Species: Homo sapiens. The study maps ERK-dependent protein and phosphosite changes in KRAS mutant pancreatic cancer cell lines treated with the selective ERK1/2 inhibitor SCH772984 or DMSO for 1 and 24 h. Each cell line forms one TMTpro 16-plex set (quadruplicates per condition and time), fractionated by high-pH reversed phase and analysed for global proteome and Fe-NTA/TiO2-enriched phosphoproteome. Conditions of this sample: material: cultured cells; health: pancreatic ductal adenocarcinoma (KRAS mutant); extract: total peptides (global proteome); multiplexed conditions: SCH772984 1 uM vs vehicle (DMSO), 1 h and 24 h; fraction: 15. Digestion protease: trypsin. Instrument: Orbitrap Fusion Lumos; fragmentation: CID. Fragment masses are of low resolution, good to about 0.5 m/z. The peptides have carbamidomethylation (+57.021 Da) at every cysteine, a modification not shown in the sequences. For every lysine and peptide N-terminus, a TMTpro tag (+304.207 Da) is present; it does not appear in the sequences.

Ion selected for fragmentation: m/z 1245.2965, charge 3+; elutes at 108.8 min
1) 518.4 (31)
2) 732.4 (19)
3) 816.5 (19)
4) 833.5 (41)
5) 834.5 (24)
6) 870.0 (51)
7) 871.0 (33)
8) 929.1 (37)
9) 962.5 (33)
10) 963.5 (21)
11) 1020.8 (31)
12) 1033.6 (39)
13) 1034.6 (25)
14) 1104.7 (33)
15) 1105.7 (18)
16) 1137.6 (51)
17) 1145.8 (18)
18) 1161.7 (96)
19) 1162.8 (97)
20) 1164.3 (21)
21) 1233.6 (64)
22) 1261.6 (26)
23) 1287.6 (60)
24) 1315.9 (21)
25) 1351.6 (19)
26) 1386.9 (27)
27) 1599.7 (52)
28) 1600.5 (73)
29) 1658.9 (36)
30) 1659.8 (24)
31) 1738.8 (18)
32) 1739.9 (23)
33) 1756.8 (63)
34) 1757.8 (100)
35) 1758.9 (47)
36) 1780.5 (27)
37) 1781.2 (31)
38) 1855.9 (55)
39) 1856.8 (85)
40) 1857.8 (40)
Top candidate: YWSQ(+0.98)QIEESTTVVTTQSAEVGAAETTLTELR, probability 0.30 / YWSQQ(+0.98)IEESTTVVTTQSAEVGAAETTLTELR, probability 0.25 / YWSQQIEESTTVVTTQSAEVGAAETTLTELR picked at isotope +1, probability 0.15 / YWSQQIEESTTVVTTQ(+0.98)SAEVGAAETTLTELR, probability 0.15 / none of these, probability 0.15
Measured neutral mass: 3732.868 Da
Ions assigned for the first candidate: y4 = 518.4 | y6 = 732.4 | y7-NH3 = 816.5 | y7 = 833.5 | y7 13C = 834.5 | b13 2+ = 929.1 | y8 = 962.5 | y8 13C = 963.5 | y9 = 1033.6 | y9 13C = 1034.6 | y10 = 1104.7 | y10 13C = 1105.7 | b17 2+ = 1137.6 | y11 = 1161.7 | b18-H2O 2+ = 1164.3 | b20 2+ = 1287.6 | b21 2+ = 1315.9 | b22 2+ or b8-H2O = 1351.6 | b23 2+ = 1386.9 | b11 = 1658.9 | b11 13C = 1659.8 | b12-H2O = 1739.9 | b12 = 1757.8 | b12 13C = 1758.9 | b30 2+ = 1780.5 | b13 = 1856.8 | b13 13C = 1857.8